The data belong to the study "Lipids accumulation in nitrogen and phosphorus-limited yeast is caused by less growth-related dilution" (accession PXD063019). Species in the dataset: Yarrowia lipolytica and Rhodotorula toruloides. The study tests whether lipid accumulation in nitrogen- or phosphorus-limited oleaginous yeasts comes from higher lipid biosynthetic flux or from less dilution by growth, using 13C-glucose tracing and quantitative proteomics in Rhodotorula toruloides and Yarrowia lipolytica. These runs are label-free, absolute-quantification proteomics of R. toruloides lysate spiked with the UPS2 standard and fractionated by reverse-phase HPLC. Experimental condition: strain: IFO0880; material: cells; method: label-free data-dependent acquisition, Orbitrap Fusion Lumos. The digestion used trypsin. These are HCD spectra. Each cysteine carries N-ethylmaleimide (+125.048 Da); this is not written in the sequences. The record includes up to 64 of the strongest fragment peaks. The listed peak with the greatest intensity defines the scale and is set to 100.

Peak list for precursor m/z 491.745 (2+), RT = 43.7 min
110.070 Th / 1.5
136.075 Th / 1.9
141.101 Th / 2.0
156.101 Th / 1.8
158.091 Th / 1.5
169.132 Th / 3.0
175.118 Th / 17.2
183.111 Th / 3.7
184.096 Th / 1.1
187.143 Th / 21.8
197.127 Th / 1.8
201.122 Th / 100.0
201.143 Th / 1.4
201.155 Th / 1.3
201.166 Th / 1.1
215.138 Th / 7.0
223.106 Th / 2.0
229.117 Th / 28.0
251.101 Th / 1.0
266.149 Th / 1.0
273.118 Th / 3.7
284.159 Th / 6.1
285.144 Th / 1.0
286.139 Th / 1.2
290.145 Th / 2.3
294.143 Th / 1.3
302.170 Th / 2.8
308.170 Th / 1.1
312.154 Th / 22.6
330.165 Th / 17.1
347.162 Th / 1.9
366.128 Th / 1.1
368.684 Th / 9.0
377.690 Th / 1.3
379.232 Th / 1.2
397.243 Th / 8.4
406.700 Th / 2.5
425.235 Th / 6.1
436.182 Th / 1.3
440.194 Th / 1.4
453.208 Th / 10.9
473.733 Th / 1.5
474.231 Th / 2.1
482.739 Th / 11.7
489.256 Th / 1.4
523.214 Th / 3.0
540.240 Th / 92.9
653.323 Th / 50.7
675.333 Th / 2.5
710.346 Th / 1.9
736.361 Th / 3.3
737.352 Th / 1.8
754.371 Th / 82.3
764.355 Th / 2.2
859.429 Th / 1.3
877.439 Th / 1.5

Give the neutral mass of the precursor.
981.475 Da, calculated as (m/z − 1.00728) × 2.

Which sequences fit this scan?
DLTISYDR (confidence 99%)

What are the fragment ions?
| m/z | ion |
|---|---|
| 136.075 | immonium Y |
| 158.091 | y1-NH3 |
| 175.118 | y1 |
| 187.143 | int LT-CO |
| 197.127 | int LT-H2O |
| 201.122 | a2 |
| 215.138 | int LT |
| 223.106 | int SY-CO |
| 229.117 | b2 |
| 251.101 | int SY |
| 273.118 | y2-NH3 |
| 290.145 | y2 |
| 302.170 | a3 |
| 312.154 | b3-H2O |
| 330.165 | b3 |
| 366.128 | int SYD |
| 368.684 | y6-H2O++ |
| 377.690 | y6++ |
| 425.235 | b4-H2O |
| 436.182 | y3-NH3 |
| 453.208 | y3 |
| 482.739 | precursor-H2O++ |
| 523.214 | y4-NH3 |
| 540.240 | y4 |
| 653.323 | y5 |
| 675.333 | b6-H2O |
| 736.361 | y6-H2O |
| 754.371 | y6 |